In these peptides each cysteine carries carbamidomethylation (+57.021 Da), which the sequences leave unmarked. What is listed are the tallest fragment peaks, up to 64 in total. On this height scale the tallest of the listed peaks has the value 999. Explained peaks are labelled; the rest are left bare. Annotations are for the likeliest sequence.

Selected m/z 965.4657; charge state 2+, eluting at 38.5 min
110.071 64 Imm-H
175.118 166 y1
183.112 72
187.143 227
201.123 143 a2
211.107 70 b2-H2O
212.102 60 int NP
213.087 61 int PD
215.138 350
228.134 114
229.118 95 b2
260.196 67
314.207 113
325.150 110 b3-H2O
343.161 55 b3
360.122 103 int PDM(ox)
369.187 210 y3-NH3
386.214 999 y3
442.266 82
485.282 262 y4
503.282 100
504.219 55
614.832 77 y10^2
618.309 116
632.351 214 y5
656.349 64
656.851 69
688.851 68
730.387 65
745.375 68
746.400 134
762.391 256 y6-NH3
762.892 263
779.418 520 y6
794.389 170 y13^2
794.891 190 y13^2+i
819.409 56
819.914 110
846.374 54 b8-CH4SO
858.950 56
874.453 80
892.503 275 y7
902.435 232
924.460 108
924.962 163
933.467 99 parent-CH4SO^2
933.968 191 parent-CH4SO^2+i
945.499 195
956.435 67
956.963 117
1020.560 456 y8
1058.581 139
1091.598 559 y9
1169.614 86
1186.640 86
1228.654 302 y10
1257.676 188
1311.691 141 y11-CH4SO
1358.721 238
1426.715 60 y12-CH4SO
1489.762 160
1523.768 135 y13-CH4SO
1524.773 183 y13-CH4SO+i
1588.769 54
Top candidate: EVNPDM(ox)HAQIFFVPNR (confidence 99%)
Modifications: oxidation on M6
Formula: C86H128N24O25S
Calculated monoisotopic mass: 1928.9203 Da
Mass error: -1.8 ppm
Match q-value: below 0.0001

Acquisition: Derived from Prevotella intermedia ATCC 25611 = DSM 20706. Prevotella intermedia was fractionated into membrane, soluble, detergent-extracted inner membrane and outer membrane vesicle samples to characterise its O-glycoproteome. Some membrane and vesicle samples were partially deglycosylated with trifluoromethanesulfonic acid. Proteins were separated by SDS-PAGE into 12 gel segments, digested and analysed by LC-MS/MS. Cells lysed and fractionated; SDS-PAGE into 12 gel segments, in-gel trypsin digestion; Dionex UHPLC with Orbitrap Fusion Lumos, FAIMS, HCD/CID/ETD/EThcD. Sample conditions: strain: ATCC 25611. Peptides were generated by digestion with trypsin. Spectrometer: Orbitrap Fusion Lumos.